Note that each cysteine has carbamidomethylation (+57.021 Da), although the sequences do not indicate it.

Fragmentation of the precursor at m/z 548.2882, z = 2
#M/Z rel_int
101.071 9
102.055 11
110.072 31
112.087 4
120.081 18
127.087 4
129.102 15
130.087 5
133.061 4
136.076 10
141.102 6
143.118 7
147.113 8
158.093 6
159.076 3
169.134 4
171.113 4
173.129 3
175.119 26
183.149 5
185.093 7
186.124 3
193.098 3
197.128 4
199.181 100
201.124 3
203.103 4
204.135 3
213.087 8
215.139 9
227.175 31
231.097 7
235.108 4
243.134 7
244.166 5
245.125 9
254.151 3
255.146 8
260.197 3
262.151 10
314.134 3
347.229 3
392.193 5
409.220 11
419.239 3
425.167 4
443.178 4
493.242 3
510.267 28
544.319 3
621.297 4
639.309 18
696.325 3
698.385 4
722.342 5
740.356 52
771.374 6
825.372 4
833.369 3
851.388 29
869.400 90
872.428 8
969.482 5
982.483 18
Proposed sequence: LLETETFSR
Probability correct: 99%
Other contenders: none close
Calculated monoisotopic mass: 1094.5608 Da | Explained intensity: 71% | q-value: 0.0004 | Precursor neutral mass: 1094.562 Da | Order not fixed by the main ion series: none
Assigned peaks:
* 175.12 = y1
* 262.15 = y2
* 409.22 = y3
* 510.27 = y4
* 639.31 = y5
* 740.36 = y6
* 869.40 = y7
* 982.48 = y8
* 227.18 = b2
* 158.09 = y1-NH3
* 245.13 = y2-NH3
* 392.19 = y3-NH3
* 493.24 = y4-NH3
* 621.30 = y5-H2O
* 722.34 = y6-H2O
* 851.39 = y7-H2O
* 199.18 = a2
* 203.10 = ET-CO internal
* 213.09 = ET-H2O internal
* 215.14 = LE-CO internal
* 231.10 = ET internal
* 235.11 = FS internal
* 243.13 = LE internal
* 102.06 = immonium E
* 112.09 = immonium R-NH3
* 120.08 = immonium F

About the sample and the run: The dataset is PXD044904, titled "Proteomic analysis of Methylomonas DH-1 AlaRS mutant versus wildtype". The analysed material came from Methylomonas sp. The study asks why a single-point mutation (L219M) in alanyl-tRNA synthetase raises lactate tolerance in the methanotroph Methylomonas sp. DH-1. Whole-cell proteomes of strains carrying wild-type AlaRS or AlaRS L219M were compared under normal growth and lactate stress. Sample details: strain: DH-1; material: cells; medium: nitrate mineral salts medium with 20% methane. Proteins were cut into peptides with trypsin. Instrument: Q Exactive Plus, HCD.